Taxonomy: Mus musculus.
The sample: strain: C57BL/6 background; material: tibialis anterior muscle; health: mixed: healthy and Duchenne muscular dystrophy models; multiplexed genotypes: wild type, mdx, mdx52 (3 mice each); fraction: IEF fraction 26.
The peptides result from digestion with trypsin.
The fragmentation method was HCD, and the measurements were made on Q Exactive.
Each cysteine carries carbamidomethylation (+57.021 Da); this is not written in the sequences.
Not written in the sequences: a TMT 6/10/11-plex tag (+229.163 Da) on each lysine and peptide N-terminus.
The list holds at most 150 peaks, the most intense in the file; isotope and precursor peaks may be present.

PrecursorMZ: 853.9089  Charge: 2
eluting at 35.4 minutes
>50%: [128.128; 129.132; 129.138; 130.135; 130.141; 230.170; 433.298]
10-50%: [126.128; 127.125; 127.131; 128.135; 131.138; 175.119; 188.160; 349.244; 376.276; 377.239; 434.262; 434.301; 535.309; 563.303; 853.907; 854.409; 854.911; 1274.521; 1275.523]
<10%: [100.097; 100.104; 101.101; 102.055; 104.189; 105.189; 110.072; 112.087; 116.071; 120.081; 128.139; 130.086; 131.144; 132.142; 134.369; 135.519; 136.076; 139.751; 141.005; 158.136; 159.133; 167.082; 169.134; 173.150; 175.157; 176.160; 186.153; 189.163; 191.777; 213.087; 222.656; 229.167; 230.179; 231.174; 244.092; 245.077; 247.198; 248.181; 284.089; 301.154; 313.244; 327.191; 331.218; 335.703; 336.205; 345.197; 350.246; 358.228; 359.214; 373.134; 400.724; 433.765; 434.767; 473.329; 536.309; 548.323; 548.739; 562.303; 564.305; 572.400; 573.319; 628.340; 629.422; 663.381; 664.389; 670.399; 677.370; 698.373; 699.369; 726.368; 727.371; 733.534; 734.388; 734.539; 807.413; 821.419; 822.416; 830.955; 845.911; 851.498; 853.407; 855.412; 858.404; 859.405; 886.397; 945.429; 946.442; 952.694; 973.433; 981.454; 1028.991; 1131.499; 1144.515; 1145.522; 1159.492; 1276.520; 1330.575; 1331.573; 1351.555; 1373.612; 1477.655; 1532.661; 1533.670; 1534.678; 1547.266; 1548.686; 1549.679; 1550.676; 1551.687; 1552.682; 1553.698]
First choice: FGEYCSGEDGK - secure, 99%
PTMs: only the fixed ones
Formula: C68[13C]8H113N15[15N]2O25S
Error: +0.5 ppm
Bonds covered: 10 of 10
Order not fixed by the main ion series: none
Peak identities:
* 376.276 = y1
* 433.298 = y2
* 548.323 = y3
* 677.370 = y4
* 734.388 = y5
* 821.419 = y6
* 981.454 = y7
* 1144.515 = y8
* 1330.575 = y10
* 377.239 = b1
* 434.262 = b2
* 563.303 = b3
* 726.368 = b4
* 886.397 = b5
* 973.433 = b6
* 1159.492 = b8
* 1274.521 = b9
* 349.244 = a1
* 535.309 = a3
* 698.373 = a4
* 858.404 = a5
* 945.429 = a6
* 1131.499 = a8
* 853.907 = parent++
* 245.077 = ED internal
* 102.055 = imm. E
* 120.081 = imm. F
* 136.076 = imm. Y
* 230.170 = cleaved tag
* 126.128 = reporter
* 127.125 = reporter
* 127.131 = reporter
* 128.128 = reporter
* 128.135 = reporter
* 128.139 = reporter
* 129.132 = reporter
* 129.138 = reporter
* 130.135 = reporter
* 130.141 = reporter
* 131.138 = reporter
* 131.144 = reporter
* 132.142 = reporter isotope
* 231.174 = cleaved tag isotope
* 350.246 = a1 isotope
* 434.301 = y2 isotope
* 536.309 = a3 isotope
* 564.305 = b3 isotope
* 727.371 = b4 isotope
* 822.416 = y6 isotope
* 854.409 = parent++ isotope
* 854.911 = parent++ 2nd isotope
* 855.412 = parent++ 3rd isotope
* 859.405 = a5 isotope
* 1145.522 = y8 isotope
* 1275.523 = b9 isotope
* 1276.520 = b9 2nd isotope
* 1331.573 = y10 isotope